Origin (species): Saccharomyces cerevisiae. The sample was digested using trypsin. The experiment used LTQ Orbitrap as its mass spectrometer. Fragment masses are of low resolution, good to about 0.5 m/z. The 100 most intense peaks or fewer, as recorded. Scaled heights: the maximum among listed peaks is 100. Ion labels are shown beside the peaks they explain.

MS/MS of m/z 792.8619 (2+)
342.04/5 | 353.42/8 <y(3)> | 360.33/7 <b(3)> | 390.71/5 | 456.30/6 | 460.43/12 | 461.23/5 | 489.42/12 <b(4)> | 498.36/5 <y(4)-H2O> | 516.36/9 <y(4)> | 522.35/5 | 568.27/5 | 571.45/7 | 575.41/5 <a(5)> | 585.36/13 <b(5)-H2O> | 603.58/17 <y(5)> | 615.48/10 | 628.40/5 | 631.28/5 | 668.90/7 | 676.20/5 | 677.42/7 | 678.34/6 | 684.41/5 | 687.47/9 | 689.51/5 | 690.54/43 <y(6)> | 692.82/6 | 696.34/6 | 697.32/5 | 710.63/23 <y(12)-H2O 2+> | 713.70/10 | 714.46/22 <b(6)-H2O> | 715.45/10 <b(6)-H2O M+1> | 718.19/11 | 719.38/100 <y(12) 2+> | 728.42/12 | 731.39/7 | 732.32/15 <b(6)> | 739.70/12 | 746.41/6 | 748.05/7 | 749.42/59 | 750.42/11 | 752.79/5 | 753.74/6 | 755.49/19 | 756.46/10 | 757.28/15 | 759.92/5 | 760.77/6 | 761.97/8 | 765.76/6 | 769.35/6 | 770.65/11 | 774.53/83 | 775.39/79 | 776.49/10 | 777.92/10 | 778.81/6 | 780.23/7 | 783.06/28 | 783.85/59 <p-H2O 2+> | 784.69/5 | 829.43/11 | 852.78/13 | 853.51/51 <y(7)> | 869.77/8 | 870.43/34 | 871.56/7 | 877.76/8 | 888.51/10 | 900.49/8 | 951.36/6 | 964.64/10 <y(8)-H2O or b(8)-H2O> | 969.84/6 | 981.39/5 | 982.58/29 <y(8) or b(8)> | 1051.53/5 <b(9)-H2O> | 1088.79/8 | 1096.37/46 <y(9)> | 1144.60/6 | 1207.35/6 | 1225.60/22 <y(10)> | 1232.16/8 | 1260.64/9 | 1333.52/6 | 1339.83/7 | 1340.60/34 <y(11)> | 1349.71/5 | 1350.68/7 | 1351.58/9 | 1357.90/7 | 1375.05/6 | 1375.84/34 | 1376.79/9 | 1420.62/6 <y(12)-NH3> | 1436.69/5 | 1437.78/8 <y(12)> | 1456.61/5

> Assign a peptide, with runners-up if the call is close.
FPDENEYSSYLSK[+6.0201] (confidence 0.99)

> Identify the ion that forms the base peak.
The ion at m/z 719.38 is y(12) 2+, corresponding to the last 12 residues (PDENEYSSYLSK), charge 2+.

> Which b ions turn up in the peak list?
b3, b4 and b6.

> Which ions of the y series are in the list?
y3, y4, y5, y6, y7, y9, y10, y11 and y12.

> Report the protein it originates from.
A-factor-processing enzyme (STE23, Q06010), residues 131 to 143.